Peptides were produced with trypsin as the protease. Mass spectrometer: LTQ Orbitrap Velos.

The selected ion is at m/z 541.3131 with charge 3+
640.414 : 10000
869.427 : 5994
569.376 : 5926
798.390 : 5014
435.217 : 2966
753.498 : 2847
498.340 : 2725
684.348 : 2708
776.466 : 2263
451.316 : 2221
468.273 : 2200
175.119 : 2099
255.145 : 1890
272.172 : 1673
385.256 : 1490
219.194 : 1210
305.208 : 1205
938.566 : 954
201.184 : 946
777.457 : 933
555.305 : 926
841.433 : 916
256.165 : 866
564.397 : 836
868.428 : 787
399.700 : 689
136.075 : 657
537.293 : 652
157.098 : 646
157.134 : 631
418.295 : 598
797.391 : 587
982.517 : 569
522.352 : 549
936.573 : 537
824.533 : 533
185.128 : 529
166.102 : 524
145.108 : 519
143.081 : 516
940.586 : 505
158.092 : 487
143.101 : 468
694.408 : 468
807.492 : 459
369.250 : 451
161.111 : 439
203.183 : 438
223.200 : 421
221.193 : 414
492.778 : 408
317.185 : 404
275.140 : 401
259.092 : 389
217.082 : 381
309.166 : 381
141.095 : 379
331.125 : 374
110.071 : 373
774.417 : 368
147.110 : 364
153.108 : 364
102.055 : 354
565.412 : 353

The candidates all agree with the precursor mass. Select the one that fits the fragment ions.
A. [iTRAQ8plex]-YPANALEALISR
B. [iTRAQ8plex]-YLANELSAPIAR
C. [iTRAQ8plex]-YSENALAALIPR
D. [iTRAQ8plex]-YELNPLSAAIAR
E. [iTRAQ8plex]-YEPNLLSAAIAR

C
Ion types: b and y; matched: 2 for A, 2 for B, 15 for C, 2 for D and 2 for E.

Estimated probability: 99%
Annotation:
175.119,y1 +R
272.172,y2 +P
385.256,y3 +I
498.340,y4 +L
569.376,y5 +A
640.414,y6 +A
753.498,y7 +L
824.533,y8 +A
938.566,y9 +N
468.273,b1 +[iTRAQ8plex]-Y
555.305,b2 +S
684.348,b3 +E
798.390,b4 +N
869.427,b5 +A
982.517,b6 +L
158.092,y1-NH3
255.145,y2-NH3
537.293,b2-H2O
841.433,a5
143.081,int(AA)
157.134,int(AL-CO)
185.128,int(AL)
217.082,int(SE)
256.165,int(ALA)
331.125,int(SEN)
369.250,int(LAAL)
102.055,imm E
136.075,imm Y